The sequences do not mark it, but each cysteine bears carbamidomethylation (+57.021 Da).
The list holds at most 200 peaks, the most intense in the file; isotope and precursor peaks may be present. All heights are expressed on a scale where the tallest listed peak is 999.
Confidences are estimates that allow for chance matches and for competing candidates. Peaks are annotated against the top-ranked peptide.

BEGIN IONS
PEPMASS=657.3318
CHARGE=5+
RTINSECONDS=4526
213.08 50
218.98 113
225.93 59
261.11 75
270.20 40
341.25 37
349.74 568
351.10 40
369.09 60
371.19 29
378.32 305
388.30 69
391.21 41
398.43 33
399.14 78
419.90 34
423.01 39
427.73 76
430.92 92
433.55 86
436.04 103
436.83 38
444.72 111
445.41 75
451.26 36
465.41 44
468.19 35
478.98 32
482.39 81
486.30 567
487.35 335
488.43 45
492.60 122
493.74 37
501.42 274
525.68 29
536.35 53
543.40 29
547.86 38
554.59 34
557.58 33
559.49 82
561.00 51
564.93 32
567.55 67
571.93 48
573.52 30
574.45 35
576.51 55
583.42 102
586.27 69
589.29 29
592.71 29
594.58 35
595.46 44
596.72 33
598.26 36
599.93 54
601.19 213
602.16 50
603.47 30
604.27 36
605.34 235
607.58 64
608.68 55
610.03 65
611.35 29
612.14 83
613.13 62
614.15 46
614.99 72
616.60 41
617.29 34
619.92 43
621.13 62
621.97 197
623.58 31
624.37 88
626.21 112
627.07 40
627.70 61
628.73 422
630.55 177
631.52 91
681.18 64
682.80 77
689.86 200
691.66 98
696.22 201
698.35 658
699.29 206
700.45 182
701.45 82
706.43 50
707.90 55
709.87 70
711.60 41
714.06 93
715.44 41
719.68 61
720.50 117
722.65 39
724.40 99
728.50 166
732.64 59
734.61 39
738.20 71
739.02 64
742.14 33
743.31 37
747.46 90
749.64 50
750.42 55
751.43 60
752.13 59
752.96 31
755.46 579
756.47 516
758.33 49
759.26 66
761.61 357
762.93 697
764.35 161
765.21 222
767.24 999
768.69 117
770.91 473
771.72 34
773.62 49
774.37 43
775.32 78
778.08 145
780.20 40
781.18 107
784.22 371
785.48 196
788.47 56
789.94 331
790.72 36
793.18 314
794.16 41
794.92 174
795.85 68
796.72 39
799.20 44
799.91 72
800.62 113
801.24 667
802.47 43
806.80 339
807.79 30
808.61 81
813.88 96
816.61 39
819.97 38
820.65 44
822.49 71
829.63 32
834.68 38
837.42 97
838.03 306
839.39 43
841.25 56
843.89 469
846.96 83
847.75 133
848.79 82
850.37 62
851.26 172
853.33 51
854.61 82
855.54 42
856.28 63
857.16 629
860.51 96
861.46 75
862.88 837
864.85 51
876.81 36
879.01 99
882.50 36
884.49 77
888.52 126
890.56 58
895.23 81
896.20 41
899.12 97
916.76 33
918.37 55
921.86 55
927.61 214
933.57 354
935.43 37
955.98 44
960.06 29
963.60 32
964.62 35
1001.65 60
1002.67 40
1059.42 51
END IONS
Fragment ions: y4 (486.30), y5 (601.19), y6 (698.35), y6(2+) (349.74), y7 (755.46), y7(2+) (378.32), y20(3+) (761.61), b2 (218.98), b4 (391.21), b7 (775.32), b8 (888.52), b8(2+) (444.72), b9(2+) (501.42), b12(2+) (689.86), y5 iso1 (602.16), y6 iso1 (699.29)
Assignment: FAGDNRNLIYITCHLKVTPADQGPDPQNK, probability 0.99
Modifications: only the fixed ones | Elemental formula: C143H224N42O45S | Bond coverage: 10 of 28 | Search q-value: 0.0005 | Precursor neutral mass: 3281.623 Da | Order taken from the database: F1-A2, G3-D4, N5-N7, Y10-T12, C13-Q22, P26-K29

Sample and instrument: In terms of species, the sample is from Gallus gallus. The sample: strain: Lohmann Tradition laying hens; material: egg vitelline membrane; time: 0 days (freshly laid); treatment: none (freshly laid). Proteolysis was carried out with trypsin. Measurements were performed with LTQ Orbitrap Velos as the instrument. Fragment masses are of low resolution, good to about 0.5 m/z.